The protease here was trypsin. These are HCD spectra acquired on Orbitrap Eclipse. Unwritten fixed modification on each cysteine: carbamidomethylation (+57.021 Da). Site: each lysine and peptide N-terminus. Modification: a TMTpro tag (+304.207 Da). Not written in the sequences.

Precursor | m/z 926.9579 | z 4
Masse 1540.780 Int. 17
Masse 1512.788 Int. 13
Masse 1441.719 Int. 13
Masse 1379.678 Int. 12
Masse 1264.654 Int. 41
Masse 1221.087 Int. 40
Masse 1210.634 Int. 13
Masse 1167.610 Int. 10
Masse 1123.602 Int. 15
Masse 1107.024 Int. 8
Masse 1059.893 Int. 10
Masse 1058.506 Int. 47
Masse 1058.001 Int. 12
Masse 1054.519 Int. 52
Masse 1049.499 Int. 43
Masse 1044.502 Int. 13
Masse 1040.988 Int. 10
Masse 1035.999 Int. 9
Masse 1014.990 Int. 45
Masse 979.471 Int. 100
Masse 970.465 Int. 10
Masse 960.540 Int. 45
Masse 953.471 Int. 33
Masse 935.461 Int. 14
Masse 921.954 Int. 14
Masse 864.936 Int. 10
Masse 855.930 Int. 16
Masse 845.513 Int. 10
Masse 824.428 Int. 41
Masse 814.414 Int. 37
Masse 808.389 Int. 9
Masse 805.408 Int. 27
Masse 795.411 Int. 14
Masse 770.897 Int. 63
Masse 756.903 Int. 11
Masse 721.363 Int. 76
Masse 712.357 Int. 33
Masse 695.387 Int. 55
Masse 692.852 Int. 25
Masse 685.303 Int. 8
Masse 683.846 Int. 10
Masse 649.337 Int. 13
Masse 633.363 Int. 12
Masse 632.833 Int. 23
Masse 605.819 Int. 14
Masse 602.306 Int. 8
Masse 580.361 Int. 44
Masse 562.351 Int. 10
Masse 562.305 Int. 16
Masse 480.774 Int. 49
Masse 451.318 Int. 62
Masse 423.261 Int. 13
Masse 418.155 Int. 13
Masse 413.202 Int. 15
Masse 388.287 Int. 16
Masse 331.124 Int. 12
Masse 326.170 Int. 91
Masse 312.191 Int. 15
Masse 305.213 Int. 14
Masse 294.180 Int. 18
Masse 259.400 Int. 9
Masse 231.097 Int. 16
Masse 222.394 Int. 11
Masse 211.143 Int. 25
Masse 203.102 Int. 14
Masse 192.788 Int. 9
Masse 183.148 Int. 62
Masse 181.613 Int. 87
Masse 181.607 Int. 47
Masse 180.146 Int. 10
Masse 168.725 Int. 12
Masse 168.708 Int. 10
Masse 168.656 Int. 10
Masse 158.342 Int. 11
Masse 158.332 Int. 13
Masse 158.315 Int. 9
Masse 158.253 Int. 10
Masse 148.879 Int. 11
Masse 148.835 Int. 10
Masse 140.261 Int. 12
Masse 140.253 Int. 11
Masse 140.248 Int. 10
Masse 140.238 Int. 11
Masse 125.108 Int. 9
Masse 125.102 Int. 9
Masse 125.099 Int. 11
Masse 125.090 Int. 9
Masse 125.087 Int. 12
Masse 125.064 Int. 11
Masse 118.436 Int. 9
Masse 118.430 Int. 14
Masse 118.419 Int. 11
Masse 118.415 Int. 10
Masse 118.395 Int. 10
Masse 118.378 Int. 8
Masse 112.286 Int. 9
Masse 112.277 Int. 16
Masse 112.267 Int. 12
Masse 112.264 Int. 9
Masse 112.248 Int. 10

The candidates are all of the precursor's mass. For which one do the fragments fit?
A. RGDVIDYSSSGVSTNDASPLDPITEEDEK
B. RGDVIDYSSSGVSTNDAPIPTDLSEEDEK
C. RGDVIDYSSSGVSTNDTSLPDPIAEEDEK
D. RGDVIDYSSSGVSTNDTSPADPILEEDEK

A, RGDVIDYSSSGVSTNDASPLDPITEEDEK. Count the b and y ions that match: 34 for A, 25 for B, 24 for C and 24 for D.

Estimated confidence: confident, 99%
Matched peaks: int(PL-CO) at 183.148, int(TE-CO) at 203.102, int(PL) at 211.143, int(TE) at 231.097, int(PIT-H2O) at 294.180, tag ion at 305.213, int(PIT) at 312.191, int(PLD) at 326.170, int(TND) at 331.124, int(SPLD) at 413.202, int(STND) at 418.155, b5 2+ at 423.261, y1 at 451.318, b6 2+ at 480.774, b7 2+ at 562.305, y2-H2O at 562.351, y2 at 580.361, b8 2+ at 605.819, y8 2+ at 632.833, b3 at 633.363, b9 2+ at 649.337, b10-H2O 2+ at 683.846, int(PITEED) at 685.303, b10 2+ at 692.852, y3 at 695.387, b11-H2O 2+ at 712.357, b11 2+ at 721.363, b12 2+ at 770.897, y11 2+ at 795.411, b13-H2O 2+ at 805.408, b13 2+ at 814.414, y4 at 824.428, b5 at 845.513, b14-H2O 2+ at 855.930, b14 2+ at 864.936, b15 2+ at 921.954, y5-H2O at 935.461, y5 at 953.471, b6 at 960.540, b16-H2O 2+ at 970.465, b16 2+ at 979.471, b17 2+ at 1014.990, b18-H2O 2+ at 1049.499, y6 at 1054.519, b18 2+ at 1058.506, b19 2+ at 1107.024, b7 at 1123.602, y7 at 1167.610, b8 at 1210.634, b21 2+ at 1221.087, y8 at 1264.654, y9 at 1379.678, b11 at 1441.719, a12 at 1512.788, b12 at 1540.780